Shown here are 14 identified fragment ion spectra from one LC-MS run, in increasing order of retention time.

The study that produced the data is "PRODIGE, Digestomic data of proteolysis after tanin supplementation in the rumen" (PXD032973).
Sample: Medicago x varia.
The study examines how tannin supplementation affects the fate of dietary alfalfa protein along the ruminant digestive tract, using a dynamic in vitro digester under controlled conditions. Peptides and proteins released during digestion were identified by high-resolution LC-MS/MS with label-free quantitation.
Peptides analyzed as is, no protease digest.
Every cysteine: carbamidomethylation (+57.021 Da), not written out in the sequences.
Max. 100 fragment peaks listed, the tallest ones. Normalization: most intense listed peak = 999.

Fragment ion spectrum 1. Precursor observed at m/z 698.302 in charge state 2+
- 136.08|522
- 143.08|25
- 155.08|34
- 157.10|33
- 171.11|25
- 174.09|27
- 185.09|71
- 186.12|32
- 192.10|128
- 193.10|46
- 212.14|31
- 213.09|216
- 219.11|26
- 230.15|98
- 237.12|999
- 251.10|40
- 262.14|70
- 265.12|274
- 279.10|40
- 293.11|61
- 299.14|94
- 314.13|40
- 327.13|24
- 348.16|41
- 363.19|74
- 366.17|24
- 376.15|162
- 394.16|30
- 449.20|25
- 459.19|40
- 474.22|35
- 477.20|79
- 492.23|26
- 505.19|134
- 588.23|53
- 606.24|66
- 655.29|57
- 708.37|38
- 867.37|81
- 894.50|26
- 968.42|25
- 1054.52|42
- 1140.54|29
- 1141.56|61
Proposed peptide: TYYTPDYETKD (99%)
Elemental formula: C63H86N12O24
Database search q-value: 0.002
Marked peaks: 136.08 (immonium Y), 185.09 (int(PD-28)), 212.14 (int(TK-18)), 213.09 (int(PD)), 230.15 (int(TK)), 237.12 (a2), 251.10 (int(DY-28)), 262.14 (y2), 265.12 (b2), 279.10 (int(DY)), 293.11 (int(YE)), 299.14 (int(YY-28)), 314.13 (int(TPD)), 327.13 (int(YY)), 363.19 (y3), 376.15 (int(PDY)), 394.16 (int(YET)), 474.22 (y4-18), 477.20 (int(YTPD)), 492.23 (y4), 505.19 (int(PDYE)), 606.24 (int(PDYET)), 655.29 (y5), 867.37 (y7), 968.42 (y8)

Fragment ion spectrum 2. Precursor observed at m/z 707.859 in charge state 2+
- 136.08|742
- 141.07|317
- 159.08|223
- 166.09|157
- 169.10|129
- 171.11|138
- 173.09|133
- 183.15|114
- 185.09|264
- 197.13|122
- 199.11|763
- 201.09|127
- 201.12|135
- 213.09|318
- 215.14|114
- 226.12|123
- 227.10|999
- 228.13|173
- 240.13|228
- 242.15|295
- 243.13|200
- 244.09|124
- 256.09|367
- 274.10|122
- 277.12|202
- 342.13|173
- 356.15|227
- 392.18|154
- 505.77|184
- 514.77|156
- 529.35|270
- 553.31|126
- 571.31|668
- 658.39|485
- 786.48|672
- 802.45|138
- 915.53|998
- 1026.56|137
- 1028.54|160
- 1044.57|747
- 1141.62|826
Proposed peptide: ASDPEEKERLQL (99%)
Elemental formula: C59H99N17O23
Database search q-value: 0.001
Marked peaks: 141.07 (b2-18), 159.08 (b2), 185.09 (int(DP-28)), 199.11 (int(PE-28)), 213.09 (int(DP)), 227.10 (int(PE)), 242.15 (y2-18), 243.13 (y2-17), 256.09 (b3-18), 274.10 (b3), 342.13 (int(DPE)), 356.15 (int(PEE)), 529.35 (y4), 571.31 (y9^2), 658.39 (y5), 786.48 (y6), 915.53 (y7), 1026.56 (y8-18), 1044.57 (y8), 1141.62 (y9)

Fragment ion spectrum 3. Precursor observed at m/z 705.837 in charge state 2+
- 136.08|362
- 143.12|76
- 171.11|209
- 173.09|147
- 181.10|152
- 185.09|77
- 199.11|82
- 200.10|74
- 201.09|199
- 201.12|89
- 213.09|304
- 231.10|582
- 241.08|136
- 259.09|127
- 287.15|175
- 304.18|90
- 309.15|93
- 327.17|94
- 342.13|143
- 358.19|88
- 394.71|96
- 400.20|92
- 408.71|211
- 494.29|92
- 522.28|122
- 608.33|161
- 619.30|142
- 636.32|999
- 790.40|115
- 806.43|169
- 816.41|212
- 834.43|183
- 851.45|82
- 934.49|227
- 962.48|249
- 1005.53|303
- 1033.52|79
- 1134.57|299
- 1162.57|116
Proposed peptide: FRAFNPTQAEET (99%)
Elemental formula: C62H91N17O21
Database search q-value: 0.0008
Marked peaks: 171.11 (int(PT-28)), 173.09 (int(AE-28)), 181.10 (int(PT-18)), 199.11 (int(PT)), 200.10 (int(QA)), 201.09 (int(AE)), 231.10 (y2-18), 241.08 (int(EE-18)), 259.09 (int(EE)), 287.15 (b2-17), 304.18 (b2), 309.15 (int(PTQ-18)), 327.17 (int(PTQ)), 358.19 (b3-17), 408.71 (b7-18^2), 494.29 (a4), 522.28 (b4), 608.33 (a5), 619.30 (b5-17), 636.32 (b5), 806.43 (a7), 816.41 (b7-18), 834.43 (b7), 934.49 (a8), 962.48 (b8), 1005.53 (a9), 1033.52 (b9), 1134.57 (a10), 1162.57 (b10)

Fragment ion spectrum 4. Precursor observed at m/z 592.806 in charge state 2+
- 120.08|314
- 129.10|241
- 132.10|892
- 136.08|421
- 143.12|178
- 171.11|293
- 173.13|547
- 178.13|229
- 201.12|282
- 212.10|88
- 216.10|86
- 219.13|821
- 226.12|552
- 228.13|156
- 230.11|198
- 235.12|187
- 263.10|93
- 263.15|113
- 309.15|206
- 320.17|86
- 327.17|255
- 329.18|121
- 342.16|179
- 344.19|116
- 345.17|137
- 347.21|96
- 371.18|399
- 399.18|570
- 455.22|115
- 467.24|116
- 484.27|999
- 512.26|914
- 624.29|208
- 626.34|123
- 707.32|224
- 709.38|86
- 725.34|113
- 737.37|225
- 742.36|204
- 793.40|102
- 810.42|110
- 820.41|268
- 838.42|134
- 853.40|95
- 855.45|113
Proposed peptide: LGGFHPQTQSL (99%)
Elemental formula: C53H81N15O16
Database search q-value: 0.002
Marked peaks: 120.08 (immonium F), 132.10 (y1), 143.12 (a2), 171.11 (b2), 201.12 (y2-18), 212.10 (int(QT-18)), 216.10 (int(QS)), 219.13 (y2), 226.12 (int(PQ)), 228.13 (b3), 230.11 (int(QT)), 235.12 (int(HP)), 309.15 (int(PQT-18)), 327.17 (int(PQT)), 329.18 (y3-18), 342.16 (int(GFH)), 399.18 (int(GGFH)), 455.22 (int(PQTQ)), 484.27 (a5), 512.26 (b5), 709.38 (a7), 737.37 (b7), 810.42 (a8), 820.41 (b8-18), 838.42 (b8)

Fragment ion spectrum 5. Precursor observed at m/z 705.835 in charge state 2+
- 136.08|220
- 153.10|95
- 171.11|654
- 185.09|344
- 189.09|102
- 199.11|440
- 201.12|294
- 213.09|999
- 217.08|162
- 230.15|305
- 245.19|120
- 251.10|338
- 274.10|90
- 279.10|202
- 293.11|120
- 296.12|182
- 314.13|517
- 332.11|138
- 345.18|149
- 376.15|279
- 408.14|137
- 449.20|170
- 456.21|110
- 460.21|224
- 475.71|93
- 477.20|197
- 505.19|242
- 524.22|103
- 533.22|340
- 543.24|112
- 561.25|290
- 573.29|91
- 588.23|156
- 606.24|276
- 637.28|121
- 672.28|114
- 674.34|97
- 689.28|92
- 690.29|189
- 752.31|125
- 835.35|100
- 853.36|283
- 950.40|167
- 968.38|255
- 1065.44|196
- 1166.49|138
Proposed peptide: TPDYETKDTDIL (90%)
Elemental formula: C61H95N13O25
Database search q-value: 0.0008
Marked peaks: 136.08 (immonium Y), 171.11 (a2), 199.11 (b2), 245.19 (y2), 296.12 (b3-18), 314.13 (b3), 332.11 (int(DTD)), 345.18 (int(TKD)), 376.15 (int(PDY)), 408.14 (int(DYE)), 449.20 (a4), 460.21 (int(KDTD)), 475.71 (b8^2), 477.20 (b4), 505.19 (int(PDYE)), 588.23 (b5-18), 606.24 (b5), 689.28 (b6-18), 1166.49 (b10)

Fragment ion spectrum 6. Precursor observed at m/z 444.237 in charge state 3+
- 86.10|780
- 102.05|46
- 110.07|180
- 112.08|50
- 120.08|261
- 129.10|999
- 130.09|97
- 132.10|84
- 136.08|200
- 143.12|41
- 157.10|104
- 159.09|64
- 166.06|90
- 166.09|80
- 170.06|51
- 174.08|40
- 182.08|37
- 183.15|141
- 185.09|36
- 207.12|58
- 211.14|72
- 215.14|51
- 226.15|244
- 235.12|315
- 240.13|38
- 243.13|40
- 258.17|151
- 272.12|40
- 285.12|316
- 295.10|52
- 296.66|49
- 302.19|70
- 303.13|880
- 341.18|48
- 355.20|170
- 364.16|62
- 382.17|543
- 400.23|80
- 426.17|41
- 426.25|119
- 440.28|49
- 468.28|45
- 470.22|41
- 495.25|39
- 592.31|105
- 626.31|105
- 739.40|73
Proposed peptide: GVDPKEIPLPHE (99%)
Elemental formula: C60H95N15O19
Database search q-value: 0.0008
Marked peaks: 86.10 (immonium L/I), 102.05 (immonium E), 110.07 (immonium H), 129.10 (a2), 157.10 (b2), 183.15 (int(IP-28)), 207.12 (int(PH-28)), 211.14 (int(IP)), 215.14 (int(EI-28)), 226.15 (int(PK)), 235.12 (int(PH)), 240.13 (b5-18^2), 243.13 (int(EI)), 285.12 (y2), 296.66 (y5^2), 341.18 (int(DPK)), 355.20 (int(PKE)), 364.16 (y3-18), 382.17 (y3), 468.28 (int(PKEI)), 470.22 (int(DPKE)), 495.25 (y4), 592.31 (y5), 626.31 (b6), 739.40 (b7)

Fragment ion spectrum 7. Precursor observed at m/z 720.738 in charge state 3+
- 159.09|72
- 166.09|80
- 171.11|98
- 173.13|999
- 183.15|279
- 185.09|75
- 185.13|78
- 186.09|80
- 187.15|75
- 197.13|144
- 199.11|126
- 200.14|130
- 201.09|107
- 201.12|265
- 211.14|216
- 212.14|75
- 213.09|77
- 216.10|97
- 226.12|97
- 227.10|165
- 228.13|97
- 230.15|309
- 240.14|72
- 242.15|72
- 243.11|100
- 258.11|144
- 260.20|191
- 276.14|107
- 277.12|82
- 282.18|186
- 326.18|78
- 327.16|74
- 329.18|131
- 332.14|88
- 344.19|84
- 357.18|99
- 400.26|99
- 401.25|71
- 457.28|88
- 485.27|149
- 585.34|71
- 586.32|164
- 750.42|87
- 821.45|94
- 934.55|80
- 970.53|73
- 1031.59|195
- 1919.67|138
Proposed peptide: TVKAEGVTKNTPLAFQNTKL (90%)
Elemental formula: C96H162N26O30
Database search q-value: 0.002
Marked peaks: 173.13 (a2), 201.12 (b2), 258.11 (int(AEG)), 260.20 (y2), 282.18 (int(PLA)), 329.18 (int(KAE)), 357.18 (int(AEGV)), 400.26 (b4), 457.28 (y4-18), 585.34 (y5-18), 586.32 (b6), 750.42 (y6), 821.45 (y7), 1031.59 (y9)

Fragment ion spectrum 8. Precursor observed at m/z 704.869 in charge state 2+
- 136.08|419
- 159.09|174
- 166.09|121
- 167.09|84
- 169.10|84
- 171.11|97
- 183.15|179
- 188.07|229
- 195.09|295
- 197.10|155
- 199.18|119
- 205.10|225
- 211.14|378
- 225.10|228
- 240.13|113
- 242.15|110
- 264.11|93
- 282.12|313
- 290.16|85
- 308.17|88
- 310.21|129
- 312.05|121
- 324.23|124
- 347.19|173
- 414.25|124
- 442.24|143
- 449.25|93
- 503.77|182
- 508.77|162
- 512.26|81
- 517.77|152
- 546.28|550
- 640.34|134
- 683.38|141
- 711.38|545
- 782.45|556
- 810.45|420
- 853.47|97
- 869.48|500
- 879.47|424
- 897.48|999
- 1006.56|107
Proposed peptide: REGVPTAVSHGLW (99%)
Elemental formula: C63H97N19O18
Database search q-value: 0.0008
Marked peaks: 159.09 (immonium W), 167.09 (int(HG-28)), 171.11 (int(AV)), 195.09 (int(HG)), 197.10 (int(SH-28)), 205.10 (y1), 225.10 (int(SH)), 264.11 (int(SHG-18)), 282.12 (int(SHG)), 308.17 (int(HGL)), 347.19 (b7-18^2), 414.25 (a4), 442.24 (b4), 449.25 (b9^2), 508.77 (b10-18^2), 512.26 (y4), 517.77 (b10^2), 546.28 (b11^2), 640.34 (b6), 683.38 (a7), 711.38 (b7), 782.45 (a8), 810.45 (b8), 869.48 (a9), 879.47 (b9-18), 897.48 (b9)

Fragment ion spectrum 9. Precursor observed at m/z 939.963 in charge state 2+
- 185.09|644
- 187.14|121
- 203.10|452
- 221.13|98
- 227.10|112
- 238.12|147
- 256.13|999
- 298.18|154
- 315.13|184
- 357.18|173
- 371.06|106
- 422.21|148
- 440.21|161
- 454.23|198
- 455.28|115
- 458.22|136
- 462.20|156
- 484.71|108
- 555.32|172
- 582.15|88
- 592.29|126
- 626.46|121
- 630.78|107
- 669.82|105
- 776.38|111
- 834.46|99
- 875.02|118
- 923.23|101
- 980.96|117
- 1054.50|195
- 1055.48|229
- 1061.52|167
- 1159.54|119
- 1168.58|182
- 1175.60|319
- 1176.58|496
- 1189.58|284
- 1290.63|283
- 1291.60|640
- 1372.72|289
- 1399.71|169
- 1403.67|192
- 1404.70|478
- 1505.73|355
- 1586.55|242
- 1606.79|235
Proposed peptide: TTATTLDNTNRPIQDAF (90%)
Elemental formula: C79H127N23O30
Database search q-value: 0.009
Marked peaks: 185.09 (b2-18), 203.10 (b2), 256.13 (b3-18), 315.13 (int(QDA)), 357.18 (b4-18), 454.23 (int(PIQD)), 458.22 (b5-18), 462.20 (y4-18), 1061.52 (y9), 1175.60 (y10), 1189.58 (b11), 1290.63 (y11), 1399.71 (b13), 1403.67 (y12)

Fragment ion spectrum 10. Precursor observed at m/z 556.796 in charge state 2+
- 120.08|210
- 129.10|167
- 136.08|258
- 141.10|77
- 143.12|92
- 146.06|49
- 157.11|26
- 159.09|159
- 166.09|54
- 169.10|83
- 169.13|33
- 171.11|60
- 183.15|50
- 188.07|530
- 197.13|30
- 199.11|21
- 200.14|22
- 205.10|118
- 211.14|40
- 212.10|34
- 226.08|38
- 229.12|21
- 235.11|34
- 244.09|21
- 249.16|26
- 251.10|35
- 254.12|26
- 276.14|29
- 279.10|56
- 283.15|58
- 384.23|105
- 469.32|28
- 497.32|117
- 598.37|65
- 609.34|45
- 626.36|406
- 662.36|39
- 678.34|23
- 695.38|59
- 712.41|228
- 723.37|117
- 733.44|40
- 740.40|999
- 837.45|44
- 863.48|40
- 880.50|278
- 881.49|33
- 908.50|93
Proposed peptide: RNILENPAW (99%)
Elemental formula: C50H77N15O14
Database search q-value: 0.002
Marked peaks: 141.10 (int(PA-28)), 159.09 (immonium W), 169.10 (int(PA)), 205.10 (y1), 212.10 (int(NP)), 226.08 (int(EN-18)), 244.09 (int(EN)), 249.16 (b4^2), 254.12 (b2-17), 276.14 (y2), 384.23 (b3), 469.32 (a4), 497.32 (b4), 598.37 (a5), 609.34 (b5-17), 626.36 (b5), 712.41 (a6), 723.37 (b6-17), 740.40 (b6), 837.45 (b7), 880.50 (a8), 908.50 (b8)

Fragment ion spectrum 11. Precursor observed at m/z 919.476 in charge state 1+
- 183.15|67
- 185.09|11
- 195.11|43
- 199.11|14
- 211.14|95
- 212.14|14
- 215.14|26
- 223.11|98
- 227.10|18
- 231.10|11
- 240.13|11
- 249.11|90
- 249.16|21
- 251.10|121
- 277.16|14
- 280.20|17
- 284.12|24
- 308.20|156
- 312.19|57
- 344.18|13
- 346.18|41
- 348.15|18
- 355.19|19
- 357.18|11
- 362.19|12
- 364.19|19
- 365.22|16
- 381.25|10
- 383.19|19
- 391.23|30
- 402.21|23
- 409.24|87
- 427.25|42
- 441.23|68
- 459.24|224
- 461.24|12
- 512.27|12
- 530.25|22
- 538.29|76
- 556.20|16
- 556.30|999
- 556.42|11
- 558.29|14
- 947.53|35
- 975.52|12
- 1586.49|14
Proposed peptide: SYLPPLTE (99%)
Elemental formula: C43H66N8O14
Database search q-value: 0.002
Marked peaks: 183.15 (int(LP-28)), 195.11 (int(PP)), 211.14 (int(LP)), 215.14 (int(LT)), 223.11 (a2), 231.10 (y2-18), 249.11 (y2), 249.16 (int(YL-28)), 251.10 (b2), 277.16 (int(YL)), 308.20 (int(LPP)), 312.19 (int(PLT)), 344.18 (y3-18), 362.19 (y3), 364.19 (b3), 409.24 (int(PPLT)), 441.23 (y4-18), 459.24 (y4), 461.24 (b4), 538.29 (y5-18), 556.30 (y5), 558.29 (b5)

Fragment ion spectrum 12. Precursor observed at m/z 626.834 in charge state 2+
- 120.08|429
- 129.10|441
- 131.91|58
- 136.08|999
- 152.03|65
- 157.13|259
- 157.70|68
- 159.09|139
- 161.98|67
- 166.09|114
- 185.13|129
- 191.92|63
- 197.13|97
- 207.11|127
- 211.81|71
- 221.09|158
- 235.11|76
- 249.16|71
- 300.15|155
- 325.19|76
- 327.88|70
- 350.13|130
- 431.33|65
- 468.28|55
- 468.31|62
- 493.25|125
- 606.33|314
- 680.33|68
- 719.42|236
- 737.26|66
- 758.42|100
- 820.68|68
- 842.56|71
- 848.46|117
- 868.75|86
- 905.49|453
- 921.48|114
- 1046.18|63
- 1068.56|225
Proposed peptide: LAYGEIINGRF (90%)
Elemental formula: C58H89N15O16
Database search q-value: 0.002
Marked peaks: 120.08 (immonium F), 136.08 (immonium Y), 157.13 (a2), 166.09 (y1), 185.13 (b2), 221.09 (int(YG)), 235.11 (int(AY)), 300.15 (int(GEI)), 493.25 (y4), 606.33 (y5), 719.42 (y6), 848.46 (y7), 905.49 (y8), 1068.56 (y9)

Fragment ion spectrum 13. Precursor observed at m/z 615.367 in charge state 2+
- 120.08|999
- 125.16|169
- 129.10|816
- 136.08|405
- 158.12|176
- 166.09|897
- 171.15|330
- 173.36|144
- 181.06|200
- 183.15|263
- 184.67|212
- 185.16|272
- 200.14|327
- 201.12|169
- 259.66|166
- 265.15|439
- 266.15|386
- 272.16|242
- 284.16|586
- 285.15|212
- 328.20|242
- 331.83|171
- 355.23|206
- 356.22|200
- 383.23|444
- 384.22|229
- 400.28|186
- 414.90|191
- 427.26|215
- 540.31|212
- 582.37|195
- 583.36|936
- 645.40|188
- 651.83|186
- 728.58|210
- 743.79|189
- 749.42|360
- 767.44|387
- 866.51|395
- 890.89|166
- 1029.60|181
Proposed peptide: AKQVGVPSVVVF (99%)
Elemental formula: C58H96N14O15
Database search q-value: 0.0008
Marked peaks: 120.08 (immonium F), 166.09 (y1), 200.14 (b2), 265.15 (y2), 266.15 (int(VPS-18)), 284.16 (int(VPS)), 285.15 (int(QVG)), 328.20 (b3), 383.23 (int(VPSV)), 384.22 (b8^2), 427.26 (b4), 583.36 (b6), 749.42 (b8-18), 767.44 (b8), 866.51 (b9)

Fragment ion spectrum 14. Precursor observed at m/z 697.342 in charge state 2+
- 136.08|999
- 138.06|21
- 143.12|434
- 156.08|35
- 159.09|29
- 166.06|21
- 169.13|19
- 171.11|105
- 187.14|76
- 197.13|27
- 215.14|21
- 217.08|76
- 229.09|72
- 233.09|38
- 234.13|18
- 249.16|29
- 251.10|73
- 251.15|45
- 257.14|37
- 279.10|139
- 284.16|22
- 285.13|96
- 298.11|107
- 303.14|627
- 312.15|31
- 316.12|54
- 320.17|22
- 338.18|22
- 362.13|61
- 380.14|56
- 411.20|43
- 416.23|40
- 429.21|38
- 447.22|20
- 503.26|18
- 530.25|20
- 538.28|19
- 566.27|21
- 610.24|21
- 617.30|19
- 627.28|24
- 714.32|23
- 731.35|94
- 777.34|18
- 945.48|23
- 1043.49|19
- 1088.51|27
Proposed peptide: GLYDTINNSIHF (99%)
Elemental formula: C63H92N16O20
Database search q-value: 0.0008
Marked peaks: 136.08 (immonium Y), 143.12 (a2), 171.11 (b2), 187.14 (int(TI-28)), 197.13 (int(TI-18)), 215.14 (int(TI)), 217.08 (int(DT)), 229.09 (int(NN)), 251.10 (int(YD-28)), 251.15 (int(IH)), 279.10 (int(YD)), 285.13 (y2-18), 298.11 (int(NNS-18)), 303.14 (y2), 316.12 (int(NNS)), 338.18 (int(SIH)), 362.13 (int(YDT-18)), 380.14 (int(YDT)), 416.23 (y3), 429.21 (int(INNS)), 503.26 (y4), 617.30 (y5), 714.32 (y6-17), 731.35 (y6), 945.48 (y8), 1043.49 (y9-17)